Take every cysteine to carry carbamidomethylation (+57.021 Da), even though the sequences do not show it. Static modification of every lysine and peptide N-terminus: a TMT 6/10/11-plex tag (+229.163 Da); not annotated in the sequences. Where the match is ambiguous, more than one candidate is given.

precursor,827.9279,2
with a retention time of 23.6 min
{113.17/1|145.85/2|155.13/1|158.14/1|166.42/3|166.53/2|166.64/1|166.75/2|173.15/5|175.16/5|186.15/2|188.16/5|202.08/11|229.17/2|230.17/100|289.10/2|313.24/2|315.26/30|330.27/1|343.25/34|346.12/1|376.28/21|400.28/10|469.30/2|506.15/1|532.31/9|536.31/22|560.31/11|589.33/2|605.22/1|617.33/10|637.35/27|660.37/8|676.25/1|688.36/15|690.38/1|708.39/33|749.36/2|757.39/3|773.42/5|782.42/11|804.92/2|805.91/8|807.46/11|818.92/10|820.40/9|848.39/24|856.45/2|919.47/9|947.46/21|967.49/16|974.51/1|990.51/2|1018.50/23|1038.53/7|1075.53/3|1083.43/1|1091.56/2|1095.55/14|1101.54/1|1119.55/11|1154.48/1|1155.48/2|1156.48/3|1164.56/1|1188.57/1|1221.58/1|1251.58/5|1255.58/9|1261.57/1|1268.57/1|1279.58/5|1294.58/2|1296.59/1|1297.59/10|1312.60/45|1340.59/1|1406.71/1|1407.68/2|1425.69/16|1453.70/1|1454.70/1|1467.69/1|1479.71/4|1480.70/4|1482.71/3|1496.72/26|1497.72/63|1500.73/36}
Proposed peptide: IGCGACVATCK
Confidence in the match: near certain
Calculated monoisotopic mass: 1653.8406 Da | Backbone bonds with an ion: 10 of 10 | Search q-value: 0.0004 | Specificity: one end was not made by the enzyme
Ions assigned: 230.17 intact tag, 289.10 int(CGA), 315.26 a1, 343.25 b1, 346.12 int(GCGA), 376.28 y1, 400.28 b2, 532.31 a3, 536.31 y2, 560.31 b3, 589.33 a4, 617.33 b4, 637.35 y3, 660.37 a5, 688.36 b5, 690.38 y4-18, 708.39 y4, 807.46 y5, 818.92 precursor-18^2, 820.40 a6, 848.39 b6, 919.47 a7, 947.46 b7, 967.49 y6, 990.51 a8, 1018.50 b8, 1038.53 y7, 1091.56 a9, 1095.55 y8, 1101.54 b9-18, 1119.55 b9, 1251.58 a10, 1255.58 y9, 1261.57 b10-18, 1279.58 b10, 1294.58 y10-18, 1312.60 y10

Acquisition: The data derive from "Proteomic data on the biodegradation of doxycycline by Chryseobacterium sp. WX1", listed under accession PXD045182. Species of origin: Chryseobacterium sp. P567. The sample: strain: WX1; material: cells; time: 24 h; medium: doxycycline degradation medium. The enzyme used for digestion was trypsin. Acquisition: HCD on Orbitrap Exploris 480.